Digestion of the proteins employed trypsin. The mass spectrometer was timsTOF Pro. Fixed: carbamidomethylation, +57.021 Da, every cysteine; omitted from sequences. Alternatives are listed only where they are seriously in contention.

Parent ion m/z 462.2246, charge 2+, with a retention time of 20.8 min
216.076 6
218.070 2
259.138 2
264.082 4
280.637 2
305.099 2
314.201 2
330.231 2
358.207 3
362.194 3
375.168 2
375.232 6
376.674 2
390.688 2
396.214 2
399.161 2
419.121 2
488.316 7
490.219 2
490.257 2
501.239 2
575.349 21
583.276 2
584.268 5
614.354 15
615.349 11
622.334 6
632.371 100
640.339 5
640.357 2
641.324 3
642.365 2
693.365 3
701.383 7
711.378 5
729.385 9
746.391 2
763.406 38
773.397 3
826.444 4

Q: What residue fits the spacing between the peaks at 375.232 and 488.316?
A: A residue mass of 113.084, that of leucine or isoleucine (L/I), matches the observed gap of 113.084.

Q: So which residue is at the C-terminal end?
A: R (arginine).

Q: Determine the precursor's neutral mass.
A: The expression (m/z − 1.00728) × 2 evaluates to 922.435 Da.

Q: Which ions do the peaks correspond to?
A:
y3+ 375.232
y4+ 488.316
y5+ 575.349
y6+ 632.371
y7+ 763.406
y2-NH3+ 259.138
y3-NH3+ 358.207
y6-H2O+ 614.354
y6-NH3+ 615.349
y7-NH3+ 746.391
a2+ 264.082

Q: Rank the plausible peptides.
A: CMGSLVTR (very strong)